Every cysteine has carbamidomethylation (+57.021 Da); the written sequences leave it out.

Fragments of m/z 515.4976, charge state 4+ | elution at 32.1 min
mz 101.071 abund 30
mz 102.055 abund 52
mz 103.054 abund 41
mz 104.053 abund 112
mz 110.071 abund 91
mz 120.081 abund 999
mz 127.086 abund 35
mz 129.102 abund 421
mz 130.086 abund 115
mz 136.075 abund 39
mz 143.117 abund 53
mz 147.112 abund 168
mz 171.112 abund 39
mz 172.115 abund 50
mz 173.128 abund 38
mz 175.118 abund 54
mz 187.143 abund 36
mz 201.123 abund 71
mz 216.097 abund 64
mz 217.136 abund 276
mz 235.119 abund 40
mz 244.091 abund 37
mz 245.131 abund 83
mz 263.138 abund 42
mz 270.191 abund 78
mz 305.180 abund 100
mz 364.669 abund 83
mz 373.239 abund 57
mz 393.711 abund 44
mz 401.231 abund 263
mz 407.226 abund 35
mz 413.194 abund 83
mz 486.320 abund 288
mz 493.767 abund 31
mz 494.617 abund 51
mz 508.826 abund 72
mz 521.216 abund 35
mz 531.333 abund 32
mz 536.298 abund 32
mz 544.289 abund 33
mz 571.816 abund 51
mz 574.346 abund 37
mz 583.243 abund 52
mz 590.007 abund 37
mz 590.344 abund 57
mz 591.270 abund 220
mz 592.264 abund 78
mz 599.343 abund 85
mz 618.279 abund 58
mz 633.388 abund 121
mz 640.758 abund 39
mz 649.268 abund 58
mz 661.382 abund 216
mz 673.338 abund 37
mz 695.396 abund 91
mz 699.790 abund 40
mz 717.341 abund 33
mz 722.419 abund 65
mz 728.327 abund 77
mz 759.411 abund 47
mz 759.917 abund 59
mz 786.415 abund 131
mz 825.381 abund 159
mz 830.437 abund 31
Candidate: RIMLFTNEDNPHGNDSAK
Probability correct: 99%
Modifications: none
Theoretical neutral mass: 2057.9589 Da
From protein: X-ray repair cross-complementing protein 6 (XRCC6, P12956)
Location: 165-182
Residues the ladder does not order: R1-I2, L4-F5, N7-N10, G13-D15, S16-A17
Ions assigned:
mz 101.071 abund 30 (unknown)
mz 102.055 abund 52 (imm. E)
mz 103.054 abund 41 (unknown)
mz 104.053 abund 112 (imm. M)
mz 110.071 abund 91 (imm. H)
mz 120.081 abund 999 (imm. F)
mz 127.086 abund 35 (b2-NH3 2+)
mz 129.102 abund 421 (y1-H2O)
mz 130.086 abund 115 (y1-NH3)
mz 136.075 abund 39 (unknown)
mz 143.117 abund 53 (unknown)
mz 147.112 abund 168 (y1)
mz 171.112 abund 39 (unknown)
mz 172.115 abund 50 (unknown)
mz 173.128 abund 38 (unknown)
mz 175.118 abund 54 (unknown)
mz 187.143 abund 36 (unknown)
mz 201.123 abund 71 (unknown)
mz 216.097 abund 64 (int. TN)
mz 217.136 abund 276 (int. IM-CO)
mz 235.119 abund 40 (int. PH)
mz 244.091 abund 37 (int. NE)
mz 245.131 abund 83 (int. IM)
mz 263.138 abund 42 (unknown)
mz 270.191 abund 78 (b2)
mz 305.180 abund 100 (y3)
mz 364.669 abund 83 (y7 2+)
mz 373.239 abund 57 (a3)
mz 393.711 abund 44 (unknown)
mz 401.231 abund 263 (b3)
mz 407.226 abund 35 (unknown)
mz 413.194 abund 83 (y8 2+)
mz 486.320 abund 288 (unknown)
mz 493.767 abund 31 (unknown)
mz 494.617 abund 51 (unknown)
mz 508.826 abund 72 (unknown)
mz 521.216 abund 35 (unknown)
mz 531.333 abund 32 (unknown)
mz 536.298 abund 32 (unknown)
mz 544.289 abund 33 (unknown)
mz 571.816 abund 51 (unknown)
mz 574.346 abund 37 (unknown)
mz 583.243 abund 52 (y11-H2O 2+)
mz 590.007 abund 37 (unknown)
mz 590.344 abund 57 (unknown)
mz 591.270 abund 220 (y6)
mz 592.264 abund 78 (unknown)
mz 599.343 abund 85 (unknown)
mz 618.279 abund 58 (unknown)
mz 633.388 abund 121 (a5)
mz 640.758 abund 39 (y12-NH3 2+)
mz 649.268 abund 58 (y12 2+)
mz 661.382 abund 216 (b5)
mz 673.338 abund 37 (unknown)
mz 695.396 abund 91 (unknown)
mz 699.790 abund 40 (y13 2+)
mz 717.341 abund 33 (unknown)
mz 722.419 abund 65 (unknown)
mz 728.327 abund 77 (y7)
mz 759.411 abund 47 (unknown)
mz 759.917 abund 59 (unknown)
mz 786.415 abund 131 (unknown)
mz 825.381 abund 159 (y8)
mz 830.437 abund 31 (unknown)

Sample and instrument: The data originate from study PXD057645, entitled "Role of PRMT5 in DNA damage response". The sample was obtained from Homo sapiens. Proteins were subjected to digestion with trypsin. Acquisition details: instrument Orbitrap Exploris 240, fragmentation HCD.